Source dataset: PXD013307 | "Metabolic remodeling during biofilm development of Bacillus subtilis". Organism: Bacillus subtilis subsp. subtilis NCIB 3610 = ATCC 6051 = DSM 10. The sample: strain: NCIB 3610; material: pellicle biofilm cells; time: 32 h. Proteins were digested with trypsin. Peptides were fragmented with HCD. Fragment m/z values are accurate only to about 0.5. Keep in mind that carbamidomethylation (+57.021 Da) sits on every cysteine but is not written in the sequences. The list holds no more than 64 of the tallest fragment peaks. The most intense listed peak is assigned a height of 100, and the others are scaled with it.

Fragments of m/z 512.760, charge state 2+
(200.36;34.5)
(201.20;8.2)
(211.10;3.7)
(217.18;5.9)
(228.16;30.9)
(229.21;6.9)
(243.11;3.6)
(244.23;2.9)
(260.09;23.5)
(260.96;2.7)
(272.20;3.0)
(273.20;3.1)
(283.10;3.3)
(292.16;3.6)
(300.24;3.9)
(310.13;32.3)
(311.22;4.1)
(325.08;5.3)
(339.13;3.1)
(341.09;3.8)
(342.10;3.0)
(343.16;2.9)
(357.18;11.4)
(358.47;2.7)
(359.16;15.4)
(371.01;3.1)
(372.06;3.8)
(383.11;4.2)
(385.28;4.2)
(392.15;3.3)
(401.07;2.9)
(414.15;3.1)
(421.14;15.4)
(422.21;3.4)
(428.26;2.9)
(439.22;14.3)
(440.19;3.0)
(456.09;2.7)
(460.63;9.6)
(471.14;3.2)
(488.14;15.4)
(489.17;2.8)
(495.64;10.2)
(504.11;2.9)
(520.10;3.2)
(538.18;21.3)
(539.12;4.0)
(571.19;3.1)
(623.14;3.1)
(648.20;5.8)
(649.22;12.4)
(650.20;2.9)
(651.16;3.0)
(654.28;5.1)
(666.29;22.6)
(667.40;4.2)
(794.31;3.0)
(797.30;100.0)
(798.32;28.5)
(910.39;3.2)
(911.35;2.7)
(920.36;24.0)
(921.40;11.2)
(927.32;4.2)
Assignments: y2 +YK at 310.13; y3 +E at 439.22; y4 +V at 538.18; y5 +Q at 666.29; y6 +M at 797.30; y7 +I at 910.39; b2 +NI at 228.16; b3 +M at 359.16; y2-H2O at 292.16; y3-H2O at 421.14; y5-H2O at 648.20; y5-NH3 at 649.22; b2-NH3 at 211.10; b3-H2O at 341.09; y3 isotope at 440.19; y4 isotope at 539.12; y5-NH3 isotope at 650.20; y5 isotope at 667.40; y6 isotope at 798.32
Sequence: NIMQVEYK [0.99]
Modifications: none
Calculated mass: 1023.5059 Da
Intensity explained: 54%
Bonds covered: 6 of 7
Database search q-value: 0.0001
Organism: Bacillus subtilis
Measured neutral mass: 1023.505 Da
Stretches of unproven order: Y7-K8